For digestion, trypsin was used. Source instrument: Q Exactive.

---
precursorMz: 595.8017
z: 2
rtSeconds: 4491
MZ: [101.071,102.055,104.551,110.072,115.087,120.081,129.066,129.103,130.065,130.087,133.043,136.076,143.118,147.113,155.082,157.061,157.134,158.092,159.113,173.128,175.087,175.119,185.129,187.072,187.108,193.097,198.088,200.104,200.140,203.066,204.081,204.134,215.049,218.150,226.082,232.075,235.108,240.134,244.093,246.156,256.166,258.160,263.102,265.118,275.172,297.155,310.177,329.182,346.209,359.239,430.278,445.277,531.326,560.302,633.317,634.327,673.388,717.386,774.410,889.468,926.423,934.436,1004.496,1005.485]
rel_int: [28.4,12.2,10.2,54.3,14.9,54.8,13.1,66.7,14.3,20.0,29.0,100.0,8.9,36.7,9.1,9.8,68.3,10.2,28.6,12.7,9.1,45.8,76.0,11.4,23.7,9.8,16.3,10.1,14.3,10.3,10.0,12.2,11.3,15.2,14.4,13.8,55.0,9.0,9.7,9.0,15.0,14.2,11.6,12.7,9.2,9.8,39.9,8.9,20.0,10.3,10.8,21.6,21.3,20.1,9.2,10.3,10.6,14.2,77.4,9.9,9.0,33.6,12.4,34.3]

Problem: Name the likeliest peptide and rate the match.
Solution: VSDDTIDVQAK
Reliability: very strong

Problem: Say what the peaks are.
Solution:
101.071: imm Q
129.103: y1-H2O
130.087: y1-NH3
147.113: y1
159.113: a2
187.108: b2
200.140: y2-H2O
218.150: y2
329.182: y3-NH3
346.209: y3
445.277: y4
560.302: y5
673.388: y6
889.468: y8
1004.496: y9

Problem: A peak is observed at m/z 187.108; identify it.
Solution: Peak at m/z 187.108, assigned b2: the first 2 residues (VS), charge 1+.

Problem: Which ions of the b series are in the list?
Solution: b2.

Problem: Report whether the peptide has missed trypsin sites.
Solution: Zero missed sites.

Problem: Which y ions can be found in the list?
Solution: y1, y2, y3, y4, y5, y6, y8 and y9.